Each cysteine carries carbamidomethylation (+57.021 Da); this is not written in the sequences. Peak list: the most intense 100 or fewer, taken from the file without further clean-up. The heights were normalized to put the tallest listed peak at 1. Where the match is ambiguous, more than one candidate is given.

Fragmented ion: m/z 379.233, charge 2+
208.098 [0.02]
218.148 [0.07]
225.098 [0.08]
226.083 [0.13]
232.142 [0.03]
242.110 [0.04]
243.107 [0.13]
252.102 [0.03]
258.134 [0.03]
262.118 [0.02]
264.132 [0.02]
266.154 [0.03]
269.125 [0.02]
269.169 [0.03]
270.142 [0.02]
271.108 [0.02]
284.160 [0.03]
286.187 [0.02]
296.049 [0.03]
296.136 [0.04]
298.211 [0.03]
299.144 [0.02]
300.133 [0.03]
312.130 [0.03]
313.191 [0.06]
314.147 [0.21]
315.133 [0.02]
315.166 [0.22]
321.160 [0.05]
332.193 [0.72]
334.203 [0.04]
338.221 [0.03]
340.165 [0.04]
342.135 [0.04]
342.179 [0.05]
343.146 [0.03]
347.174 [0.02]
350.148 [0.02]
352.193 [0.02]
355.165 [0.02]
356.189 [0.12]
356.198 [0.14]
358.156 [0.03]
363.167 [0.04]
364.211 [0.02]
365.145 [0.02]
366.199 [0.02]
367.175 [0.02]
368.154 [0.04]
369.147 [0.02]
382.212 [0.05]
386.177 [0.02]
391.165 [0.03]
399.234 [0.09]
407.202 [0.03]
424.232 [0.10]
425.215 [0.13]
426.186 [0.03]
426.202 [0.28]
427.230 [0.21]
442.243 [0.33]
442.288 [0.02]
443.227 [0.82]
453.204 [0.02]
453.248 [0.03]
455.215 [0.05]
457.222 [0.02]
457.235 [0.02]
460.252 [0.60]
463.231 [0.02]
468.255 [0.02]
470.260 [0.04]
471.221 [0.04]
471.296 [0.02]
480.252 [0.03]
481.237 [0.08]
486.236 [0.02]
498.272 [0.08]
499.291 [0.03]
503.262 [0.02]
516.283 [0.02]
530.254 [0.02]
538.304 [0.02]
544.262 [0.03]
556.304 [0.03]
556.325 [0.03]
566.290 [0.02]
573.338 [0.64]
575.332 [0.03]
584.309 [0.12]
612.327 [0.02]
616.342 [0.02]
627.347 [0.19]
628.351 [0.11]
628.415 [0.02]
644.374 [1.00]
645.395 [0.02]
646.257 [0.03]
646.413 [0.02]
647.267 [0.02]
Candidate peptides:
1. LAIQNAK, confident, 99%
PTMs: none
Calculated mass: 756.4494 Da
Bond coverage: 5 of 6
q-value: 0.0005
Order not shown by the fragments: A6-K7
Ion assignments: 218.148 [y2], 243.107 [int. QN], 298.211 [b3], 314.147 [int. QNA], 315.166 [y3-17], 332.193 [y3], 427.230 [int. AIQN], 442.243 [y4-18], 443.227 [y4-17], 460.252 [y4], 556.304 [y5-17], 573.338 [y5], 627.347 [y6-17], 628.351 [y6-17+i], 644.374 [y6]

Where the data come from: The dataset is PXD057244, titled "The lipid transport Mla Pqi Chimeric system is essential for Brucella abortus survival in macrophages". Taxon: Brucella abortus. Sample details: material: cell lysate; extract: Strep-tag affinity pull-down of MpcA (MagStrep XT beads). Digestion protease: trypsin. Recorded on timsTOF Pro.